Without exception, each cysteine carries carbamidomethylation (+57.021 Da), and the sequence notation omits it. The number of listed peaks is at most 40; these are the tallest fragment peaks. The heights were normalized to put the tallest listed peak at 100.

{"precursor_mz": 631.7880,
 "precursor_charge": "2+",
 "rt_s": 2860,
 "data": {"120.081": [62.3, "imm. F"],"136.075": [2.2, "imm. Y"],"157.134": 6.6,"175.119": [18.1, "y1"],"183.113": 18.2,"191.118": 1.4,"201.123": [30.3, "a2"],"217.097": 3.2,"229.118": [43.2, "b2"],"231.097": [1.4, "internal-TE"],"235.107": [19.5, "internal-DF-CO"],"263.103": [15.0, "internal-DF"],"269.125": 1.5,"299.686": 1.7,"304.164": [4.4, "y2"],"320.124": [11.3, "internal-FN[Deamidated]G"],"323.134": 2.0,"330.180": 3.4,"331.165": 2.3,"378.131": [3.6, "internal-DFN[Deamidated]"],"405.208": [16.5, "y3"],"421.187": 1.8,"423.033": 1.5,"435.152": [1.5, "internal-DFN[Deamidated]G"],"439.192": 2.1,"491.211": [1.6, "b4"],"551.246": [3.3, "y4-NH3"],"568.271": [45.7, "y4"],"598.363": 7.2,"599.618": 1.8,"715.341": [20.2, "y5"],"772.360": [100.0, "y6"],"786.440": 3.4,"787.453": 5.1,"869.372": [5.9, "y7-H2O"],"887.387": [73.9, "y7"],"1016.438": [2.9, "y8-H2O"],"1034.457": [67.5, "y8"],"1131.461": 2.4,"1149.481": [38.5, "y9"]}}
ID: LDFN[Deamidated]GFYTER (prob. 99%)
Mods: deamidation on N4; Precursor error: -0.1 ppm; Intensity explained: 90%; From protein: Gamma-tubulin complex component 2 (TUBGCP2, Q9BSJ2); Protein positions: 859-868

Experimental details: The biological source of the sample is Homo sapiens. For digestion, trypsin was used. The data were collected using HCD fragmentation.